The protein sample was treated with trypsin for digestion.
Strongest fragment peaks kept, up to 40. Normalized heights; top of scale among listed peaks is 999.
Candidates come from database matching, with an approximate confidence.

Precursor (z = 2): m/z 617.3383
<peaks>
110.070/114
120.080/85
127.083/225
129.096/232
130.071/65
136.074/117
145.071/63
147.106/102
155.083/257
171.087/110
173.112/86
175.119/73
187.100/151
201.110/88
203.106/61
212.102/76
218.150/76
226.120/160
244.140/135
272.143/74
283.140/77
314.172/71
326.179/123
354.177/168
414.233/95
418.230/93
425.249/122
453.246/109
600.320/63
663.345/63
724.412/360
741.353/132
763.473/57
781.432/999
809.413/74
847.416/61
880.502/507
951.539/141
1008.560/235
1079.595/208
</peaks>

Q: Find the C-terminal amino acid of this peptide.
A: R (arginine).

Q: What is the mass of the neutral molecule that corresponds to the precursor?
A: The expression (m/z − 1.00728) × 2 evaluates to 1232.662 Da.

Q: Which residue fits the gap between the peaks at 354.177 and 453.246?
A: Spacing 99.069 -> valine (V), residue mass 99.068.

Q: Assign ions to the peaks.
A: y1+ 175.12; y8+ 724.41; y9+ 781.43; y10+ 880.50; y11+ 951.54; y12+ 1008.56; y13+ 1079.60; b2+ 155.08; b3+ 226.12; b4+ 283.14; b5+ 354.18; b6+ 453.25; a6+ 425.25

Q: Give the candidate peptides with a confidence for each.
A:
  GPAGAVGPAGAVGPR, 99%

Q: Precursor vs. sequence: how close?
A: m/z (calc) = 617.3386; error = -0.4 ppm.

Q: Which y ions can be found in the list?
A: y1, y8, y9, y10, y11, y12 and y13.

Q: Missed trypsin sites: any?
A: No missed sites.

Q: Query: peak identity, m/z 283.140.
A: You are looking at b4+ at m/z 283.140, which corresponds to the first 4 residues (GPAG), charge 1+.